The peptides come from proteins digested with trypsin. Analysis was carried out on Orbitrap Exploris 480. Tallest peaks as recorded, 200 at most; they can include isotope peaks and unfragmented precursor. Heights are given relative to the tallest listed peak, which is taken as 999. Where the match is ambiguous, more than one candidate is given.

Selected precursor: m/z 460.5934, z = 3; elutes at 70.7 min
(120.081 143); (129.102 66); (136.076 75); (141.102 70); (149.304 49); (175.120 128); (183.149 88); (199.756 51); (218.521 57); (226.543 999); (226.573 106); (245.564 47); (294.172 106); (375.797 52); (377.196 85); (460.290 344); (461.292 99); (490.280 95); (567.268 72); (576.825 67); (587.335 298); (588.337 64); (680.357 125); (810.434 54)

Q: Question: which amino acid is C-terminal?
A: Arginine (R).

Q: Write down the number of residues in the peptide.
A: 13 amino acid residues.

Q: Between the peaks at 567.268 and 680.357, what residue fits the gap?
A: The gap amounts to 113.089; the matching residue is leucine or isoleucine (L/I) at residue mass 113.084.

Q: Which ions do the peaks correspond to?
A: 175.120 y1 | 294.172 y5++ | 377.196 y3 | 490.280 y4 | 567.268 b6 | 587.335 y5 | 588.337 y5 isotope | 680.357 b7

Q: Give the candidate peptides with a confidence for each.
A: GMGHLALLPLAMR
Conf.: confident
Also possible: none found

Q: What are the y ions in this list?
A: y1, y3, y4 and y5.

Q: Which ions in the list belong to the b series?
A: b6 and b7.

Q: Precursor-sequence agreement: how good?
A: Theoretical m/z = 460.5932, thus error = +0.5 ppm.